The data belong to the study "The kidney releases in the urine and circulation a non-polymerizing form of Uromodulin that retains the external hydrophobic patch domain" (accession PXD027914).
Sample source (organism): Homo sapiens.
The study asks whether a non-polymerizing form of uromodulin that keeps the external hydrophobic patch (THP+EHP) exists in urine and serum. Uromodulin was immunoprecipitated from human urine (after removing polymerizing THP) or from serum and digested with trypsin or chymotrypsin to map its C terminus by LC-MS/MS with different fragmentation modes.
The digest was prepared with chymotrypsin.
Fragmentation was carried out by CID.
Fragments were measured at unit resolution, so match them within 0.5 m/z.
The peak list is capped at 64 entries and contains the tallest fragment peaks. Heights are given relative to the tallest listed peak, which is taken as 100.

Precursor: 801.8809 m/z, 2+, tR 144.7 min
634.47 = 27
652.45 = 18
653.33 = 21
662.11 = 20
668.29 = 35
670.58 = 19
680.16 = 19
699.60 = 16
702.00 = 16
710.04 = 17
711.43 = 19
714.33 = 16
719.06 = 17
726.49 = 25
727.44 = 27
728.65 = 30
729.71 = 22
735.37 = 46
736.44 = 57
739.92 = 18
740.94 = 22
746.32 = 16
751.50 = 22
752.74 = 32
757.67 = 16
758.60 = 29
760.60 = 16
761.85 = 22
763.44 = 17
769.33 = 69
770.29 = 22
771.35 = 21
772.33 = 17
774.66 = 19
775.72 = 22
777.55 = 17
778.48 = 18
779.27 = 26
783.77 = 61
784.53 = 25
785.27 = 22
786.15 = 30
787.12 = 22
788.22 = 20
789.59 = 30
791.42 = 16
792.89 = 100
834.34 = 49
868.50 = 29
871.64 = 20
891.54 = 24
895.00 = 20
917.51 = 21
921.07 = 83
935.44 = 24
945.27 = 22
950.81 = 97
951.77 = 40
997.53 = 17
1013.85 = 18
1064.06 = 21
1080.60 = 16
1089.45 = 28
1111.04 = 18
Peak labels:
* 668.29 = y6
* 769.33 = y7
* 868.50 = y8
* 735.37 = b6
* 834.34 = b7
* 935.44 = b8
* 792.89 = parent-H2O^2+
* 770.29 = y7 isotope
Peptide call: TFEEDIVTTVQASY (tentative, 60%)